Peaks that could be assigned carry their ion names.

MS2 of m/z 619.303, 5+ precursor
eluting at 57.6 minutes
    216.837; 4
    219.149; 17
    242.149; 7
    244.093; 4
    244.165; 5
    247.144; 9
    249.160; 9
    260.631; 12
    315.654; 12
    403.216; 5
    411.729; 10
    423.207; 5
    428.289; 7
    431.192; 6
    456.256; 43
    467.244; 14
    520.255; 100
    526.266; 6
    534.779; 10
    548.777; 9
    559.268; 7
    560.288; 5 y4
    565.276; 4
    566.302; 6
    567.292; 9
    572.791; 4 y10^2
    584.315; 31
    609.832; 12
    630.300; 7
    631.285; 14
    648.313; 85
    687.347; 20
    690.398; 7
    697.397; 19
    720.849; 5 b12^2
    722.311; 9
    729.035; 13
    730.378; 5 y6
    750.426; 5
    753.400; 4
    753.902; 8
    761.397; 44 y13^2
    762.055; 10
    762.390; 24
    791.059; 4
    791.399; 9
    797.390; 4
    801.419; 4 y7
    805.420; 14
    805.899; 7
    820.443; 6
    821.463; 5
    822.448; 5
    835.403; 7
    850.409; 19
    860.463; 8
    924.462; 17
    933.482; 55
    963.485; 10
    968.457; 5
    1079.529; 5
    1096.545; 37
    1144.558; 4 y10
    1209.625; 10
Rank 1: HYDRAKELDPTNMTYITNQAAVHFEK (low)
Measured neutral mass: 3091.479 Da

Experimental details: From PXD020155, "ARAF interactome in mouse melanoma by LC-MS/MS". organism=Mus musculus. Recorded for this sample: strain: NRAS-mutated mouse melanoma cells; material: cultured melanoma cells; medium: HAM F-12 with 10% fetal bovine serum; extract: anti-ARAF immunoprecipitation, on-bead tryptic digest. The peptides come from proteins digested with trypsin. The instrument was Q Exactive HF-X, and the fragmentation method was HCD.